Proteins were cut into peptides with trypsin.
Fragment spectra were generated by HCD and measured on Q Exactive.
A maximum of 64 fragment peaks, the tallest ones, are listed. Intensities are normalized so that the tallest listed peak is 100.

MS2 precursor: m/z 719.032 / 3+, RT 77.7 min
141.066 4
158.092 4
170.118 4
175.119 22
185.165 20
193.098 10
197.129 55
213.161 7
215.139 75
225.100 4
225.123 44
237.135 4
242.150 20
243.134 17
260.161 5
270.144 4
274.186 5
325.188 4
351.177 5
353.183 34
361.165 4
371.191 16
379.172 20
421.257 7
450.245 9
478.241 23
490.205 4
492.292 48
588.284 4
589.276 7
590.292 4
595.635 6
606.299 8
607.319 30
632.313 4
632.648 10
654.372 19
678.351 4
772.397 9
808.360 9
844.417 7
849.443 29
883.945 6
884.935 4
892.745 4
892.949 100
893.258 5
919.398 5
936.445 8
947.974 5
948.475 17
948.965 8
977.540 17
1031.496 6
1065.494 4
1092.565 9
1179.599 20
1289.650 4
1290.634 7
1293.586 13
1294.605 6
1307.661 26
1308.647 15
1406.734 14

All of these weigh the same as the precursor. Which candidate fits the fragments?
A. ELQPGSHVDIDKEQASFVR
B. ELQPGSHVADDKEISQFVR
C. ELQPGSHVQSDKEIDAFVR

Candidate C, ELQPGSHVQSDKEIDAFVR.

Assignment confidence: 0.99
Labelled peaks:
m/z 158.092: y1-NH3
m/z 175.119: y1
m/z 215.139: a2
m/z 225.100: int(SH)
m/z 225.123: b2-H2O
m/z 237.135: int(HV)
m/z 242.150: int(LQ)
m/z 243.134: b2
m/z 274.186: y2
m/z 353.183: b3-H2O
m/z 371.191: b3
m/z 379.172: int(PGSH)
m/z 421.257: y3
m/z 478.241: int(PGSHV)
m/z 492.292: y4
m/z 590.292: y5-NH3
m/z 595.635: y16³⁺
m/z 606.299: int(PGSHVQ)
m/z 607.319: y5
m/z 772.397: y13²⁺
m/z 844.417: y15²⁺
m/z 849.443: y7
m/z 883.945: y16-H2O²⁺
m/z 892.949: y16²⁺
m/z 947.974: y17-H2O²⁺
m/z 948.475: y17-NH3²⁺
m/z 977.540: y8
m/z 1092.565: y9
m/z 1179.599: y10
m/z 1289.650: y11-H2O
m/z 1290.634: y11-NH3
m/z 1307.661: y11
m/z 1406.734: y12